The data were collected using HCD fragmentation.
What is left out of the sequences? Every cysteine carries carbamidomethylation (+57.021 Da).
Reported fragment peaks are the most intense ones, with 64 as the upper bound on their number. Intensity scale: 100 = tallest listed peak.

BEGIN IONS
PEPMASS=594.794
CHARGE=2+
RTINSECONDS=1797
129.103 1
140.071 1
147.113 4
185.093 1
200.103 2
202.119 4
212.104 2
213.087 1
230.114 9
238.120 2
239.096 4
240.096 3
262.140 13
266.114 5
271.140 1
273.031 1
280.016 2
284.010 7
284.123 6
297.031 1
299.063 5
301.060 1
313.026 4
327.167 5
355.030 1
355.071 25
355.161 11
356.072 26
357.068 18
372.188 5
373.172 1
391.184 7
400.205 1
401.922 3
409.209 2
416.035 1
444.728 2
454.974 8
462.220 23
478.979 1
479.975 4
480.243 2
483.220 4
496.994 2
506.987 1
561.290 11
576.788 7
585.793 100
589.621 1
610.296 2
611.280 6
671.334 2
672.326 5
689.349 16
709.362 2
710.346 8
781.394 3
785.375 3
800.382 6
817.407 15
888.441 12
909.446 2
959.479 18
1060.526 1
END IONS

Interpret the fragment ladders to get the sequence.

The precursor is at m/z 594.794, its charge is 2+, and its neutral mass is 1187.573 Da.

y ladder (C-terminus first), start = water + proton (19.018):
y1 147.113: +128.095 = K
y2 262.140: +115.027 = D
y3 391.184: +129.044 = E
y4 462.220: +71.036 = A
y5 561.290: +99.070 = V
y6 689.349: +128.059 = Q
y7 817.407: +128.058 = Q
y8 888.441: +71.034 = A
y9 959.479: +71.038 = A
y10 1060.526: +101.047 = T
MH+ - last y ion: 128.05 = Q

The b-ion series, read from the N-terminus, with a start of 1.007 (one proton):
b2 230.114: +229.107 = perhaps Q + T (order unknown)
b4 372.188: +142.074 = a gap consistent with A + A

The assignment is QTAAQQVAEDK, and calculation gives its mass as 1187.578 Da.

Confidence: probable
Fragment annotation: 129.103 -> y1-18, 147.113 -> y1, 200.103 -> internal AQ, 202.119 -> a2, 212.104 -> b2-18, 213.087 -> b2-17, 230.114 -> b2, 262.140 -> y2, 271.140 -> internal AAQ, 284.123 -> b3-17, 355.161 -> b4-17, 372.188 -> b4, 373.172 -> y3-18, 391.184 -> y3, 400.205 -> y7-18^2, 409.209 -> y7^2, 444.728 -> y8^2, 462.220 -> y4, 480.243 -> y9^2, 483.220 -> b5-17, 561.290 -> y5, 585.793 -> prec-18^2, 610.296 -> b6-18, 611.280 -> b6-17, 671.334 -> y6-18, 672.326 -> y6-17, 689.349 -> y6, 709.362 -> b7-18, 710.346 -> b7-17, 781.394 -> b8-17, 800.382 -> y7-17, 817.407 -> y7, 888.441 -> y8, 909.446 -> b9-18, 959.479 -> y9, 1060.526 -> y10